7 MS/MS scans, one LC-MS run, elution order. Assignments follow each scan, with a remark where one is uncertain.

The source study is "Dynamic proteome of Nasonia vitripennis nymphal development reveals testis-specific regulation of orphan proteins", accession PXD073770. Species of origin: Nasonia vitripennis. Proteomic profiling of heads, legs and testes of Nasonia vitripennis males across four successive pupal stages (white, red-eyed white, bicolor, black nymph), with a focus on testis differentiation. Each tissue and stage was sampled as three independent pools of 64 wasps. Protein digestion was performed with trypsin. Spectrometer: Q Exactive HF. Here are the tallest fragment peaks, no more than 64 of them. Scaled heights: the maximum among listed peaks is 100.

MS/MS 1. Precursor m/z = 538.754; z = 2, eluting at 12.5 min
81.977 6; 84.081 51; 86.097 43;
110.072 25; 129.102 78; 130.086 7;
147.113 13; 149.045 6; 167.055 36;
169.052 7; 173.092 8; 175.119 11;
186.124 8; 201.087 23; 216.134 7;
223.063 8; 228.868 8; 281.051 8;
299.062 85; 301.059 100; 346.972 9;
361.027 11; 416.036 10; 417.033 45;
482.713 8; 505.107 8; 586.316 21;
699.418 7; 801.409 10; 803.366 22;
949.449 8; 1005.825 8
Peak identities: no ion series assigned
Assignment: no peptide assigned

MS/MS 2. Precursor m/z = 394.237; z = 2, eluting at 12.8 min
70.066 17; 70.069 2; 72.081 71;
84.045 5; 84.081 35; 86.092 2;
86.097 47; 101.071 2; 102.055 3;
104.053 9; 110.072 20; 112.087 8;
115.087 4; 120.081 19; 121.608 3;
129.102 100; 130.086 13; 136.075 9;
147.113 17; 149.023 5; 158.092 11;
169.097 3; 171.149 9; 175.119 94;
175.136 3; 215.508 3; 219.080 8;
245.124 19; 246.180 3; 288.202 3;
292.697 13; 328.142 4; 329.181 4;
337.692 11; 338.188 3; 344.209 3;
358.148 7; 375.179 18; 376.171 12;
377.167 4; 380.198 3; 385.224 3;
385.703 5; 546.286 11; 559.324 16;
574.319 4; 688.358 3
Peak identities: no ion series assigned
Assignment: no confident match

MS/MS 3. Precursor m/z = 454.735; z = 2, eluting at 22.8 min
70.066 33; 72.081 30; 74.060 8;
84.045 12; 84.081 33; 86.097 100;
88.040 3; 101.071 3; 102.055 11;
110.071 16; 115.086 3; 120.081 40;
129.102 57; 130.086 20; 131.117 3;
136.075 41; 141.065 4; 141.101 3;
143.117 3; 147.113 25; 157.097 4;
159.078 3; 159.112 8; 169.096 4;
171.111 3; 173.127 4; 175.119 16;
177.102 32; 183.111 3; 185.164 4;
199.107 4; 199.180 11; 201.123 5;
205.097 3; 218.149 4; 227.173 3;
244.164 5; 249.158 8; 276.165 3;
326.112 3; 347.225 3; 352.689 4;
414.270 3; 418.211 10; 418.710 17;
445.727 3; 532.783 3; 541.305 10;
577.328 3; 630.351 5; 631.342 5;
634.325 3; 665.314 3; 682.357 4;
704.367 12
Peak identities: immonium L/I 86.097 | y1-H2O 129.102 | immonium Y 136.075 | immonium F 120.081 | immonium K-NH3 84.081 | a2 177.102 | y1 147.113 | y1-NH3 130.086 | immonium H 110.071 | y6 704.367 | y5 541.305 | internal SL 201.123 | y6++ 352.689 | internal SL-CO 173.127 | precursor-H2O++ 445.727 | b2 205.097 | internal SL-H2O 183.111 | y3 347.225
Assignment: GFYGHSLK [25%]

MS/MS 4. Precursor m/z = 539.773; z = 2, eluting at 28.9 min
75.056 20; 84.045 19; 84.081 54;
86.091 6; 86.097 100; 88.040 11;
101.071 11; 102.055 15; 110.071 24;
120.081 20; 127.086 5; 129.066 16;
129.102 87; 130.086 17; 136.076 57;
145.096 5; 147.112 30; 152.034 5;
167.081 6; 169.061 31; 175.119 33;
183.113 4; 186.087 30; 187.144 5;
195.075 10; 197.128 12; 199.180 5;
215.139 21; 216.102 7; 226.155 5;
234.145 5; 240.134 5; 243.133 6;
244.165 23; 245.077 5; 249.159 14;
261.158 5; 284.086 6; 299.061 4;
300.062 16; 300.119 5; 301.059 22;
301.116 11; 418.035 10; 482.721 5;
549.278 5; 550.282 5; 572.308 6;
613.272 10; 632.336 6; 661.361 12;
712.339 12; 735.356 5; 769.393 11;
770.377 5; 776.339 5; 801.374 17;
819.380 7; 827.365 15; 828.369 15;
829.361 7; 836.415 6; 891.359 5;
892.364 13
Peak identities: immonium L/I 86.097 | y1-H2O 129.102 | immonium Y 136.076 | immonium K-NH3 84.081 | y1 147.112 | y2 244.165 | a2 215.139 | immonium E-H2O 84.045 | y1-NH3 130.086 | a1 102.055 | immonium D 88.040 | y7-NH3 819.380 | y7 836.415 | y5 572.308 | b2 243.133 | y2-H2O 226.155 | y6 735.356
Assignment: EITYVNDPK [80%]
Probably co-isolated: GQDYGM[Oxidation]FSR, charge 2, m/z 538.73; its peaks: y1 175.119 | b2 186.087 | b3 301.116 | y5 613.272 | y6 776.339 | y7 891.359

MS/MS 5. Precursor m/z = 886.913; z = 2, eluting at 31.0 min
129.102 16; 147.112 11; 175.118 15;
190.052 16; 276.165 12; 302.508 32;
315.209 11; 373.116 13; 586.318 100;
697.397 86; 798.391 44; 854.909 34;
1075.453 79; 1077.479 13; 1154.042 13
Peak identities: y5 586.318 | y7 798.391 | precursor-CH4SO++ 854.909 | b1 190.052 | y1-H2O 129.102 | y1 147.112
Assignment: [Acetyl]-M[Oxidation]NNNSVEKPDPDNIK [65%]

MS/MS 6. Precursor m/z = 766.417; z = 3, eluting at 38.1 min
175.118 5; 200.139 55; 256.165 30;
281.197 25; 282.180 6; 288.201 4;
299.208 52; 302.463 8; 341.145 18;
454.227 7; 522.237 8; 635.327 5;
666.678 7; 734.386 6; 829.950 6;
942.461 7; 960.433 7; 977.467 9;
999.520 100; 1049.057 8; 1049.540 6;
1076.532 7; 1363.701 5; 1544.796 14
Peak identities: no ion series assigned
Assignment: no reliable match

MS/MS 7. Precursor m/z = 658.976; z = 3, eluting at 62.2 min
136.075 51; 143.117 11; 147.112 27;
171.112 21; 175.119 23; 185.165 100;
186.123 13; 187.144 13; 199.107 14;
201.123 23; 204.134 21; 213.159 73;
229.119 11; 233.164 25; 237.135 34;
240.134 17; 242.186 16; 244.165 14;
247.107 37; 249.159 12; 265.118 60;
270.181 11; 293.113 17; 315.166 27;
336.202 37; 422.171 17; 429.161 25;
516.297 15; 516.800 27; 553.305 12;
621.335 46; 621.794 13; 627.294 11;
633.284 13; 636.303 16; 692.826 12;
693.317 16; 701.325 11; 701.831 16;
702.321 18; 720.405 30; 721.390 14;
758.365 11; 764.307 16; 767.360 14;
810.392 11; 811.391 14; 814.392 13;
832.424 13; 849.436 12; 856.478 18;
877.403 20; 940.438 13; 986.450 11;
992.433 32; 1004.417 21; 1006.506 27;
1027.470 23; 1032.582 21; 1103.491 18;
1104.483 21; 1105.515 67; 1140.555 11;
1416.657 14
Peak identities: no ion series assigned
Assignment: none found